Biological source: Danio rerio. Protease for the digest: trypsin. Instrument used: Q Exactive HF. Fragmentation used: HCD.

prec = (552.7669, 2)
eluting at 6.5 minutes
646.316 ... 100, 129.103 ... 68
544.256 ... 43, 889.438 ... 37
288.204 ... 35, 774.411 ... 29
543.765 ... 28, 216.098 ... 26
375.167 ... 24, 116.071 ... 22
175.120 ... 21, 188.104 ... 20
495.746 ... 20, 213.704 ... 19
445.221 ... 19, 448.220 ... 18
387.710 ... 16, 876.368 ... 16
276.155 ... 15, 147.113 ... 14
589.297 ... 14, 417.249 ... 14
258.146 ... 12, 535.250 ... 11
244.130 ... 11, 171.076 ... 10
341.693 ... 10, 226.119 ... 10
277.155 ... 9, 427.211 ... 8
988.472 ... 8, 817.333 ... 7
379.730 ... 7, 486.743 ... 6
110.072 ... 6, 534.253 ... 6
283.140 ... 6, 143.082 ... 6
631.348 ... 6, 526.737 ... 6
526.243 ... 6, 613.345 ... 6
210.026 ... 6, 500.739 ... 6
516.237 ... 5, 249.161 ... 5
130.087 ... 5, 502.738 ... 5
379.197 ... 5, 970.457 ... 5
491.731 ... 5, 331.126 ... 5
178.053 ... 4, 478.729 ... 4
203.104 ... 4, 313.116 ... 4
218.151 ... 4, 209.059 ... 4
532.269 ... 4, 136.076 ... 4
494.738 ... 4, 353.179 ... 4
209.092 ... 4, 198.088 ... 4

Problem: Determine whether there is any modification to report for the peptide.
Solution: No, none to report.

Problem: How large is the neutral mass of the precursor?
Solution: 1103.519 Da, which is the difference m/z − 1.00728 multiplied by 2.

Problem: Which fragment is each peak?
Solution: y1 175.120; y2 288.204; y3 417.249; y4 532.269; y5 589.297; y6 646.316; y7 774.411; y7^2 387.710; y8 889.438; y8^2 445.221; y9^2 495.746; b2 216.098; b3 331.126; b5 516.237; b8 817.333; y7-17^2 379.197; y9-18^2 486.743; b2-18 198.088; b3-18 313.116; a2 188.104; parent-18^2 543.765; parent-17^2 544.256; internal DK 244.130

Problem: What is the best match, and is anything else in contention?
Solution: NTDKGGDEIR (confidence 99%)

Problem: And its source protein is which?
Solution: Vacuolar protein sorting-associated protein 35 (vps35, Q6ZM34), residues 717 to 726.

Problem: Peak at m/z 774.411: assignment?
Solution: m/z 774.411 is due to y7, that is, the last 7 residues (KGGDEIR), charge 1+.

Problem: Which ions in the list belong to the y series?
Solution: y1, y2, y3, y4, y5, y6, y7, y8 and y9.

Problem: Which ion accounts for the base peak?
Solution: The peak at m/z 646.316 is the ion y6, which here means the last 6 residues (GGDEIR), charge 1+.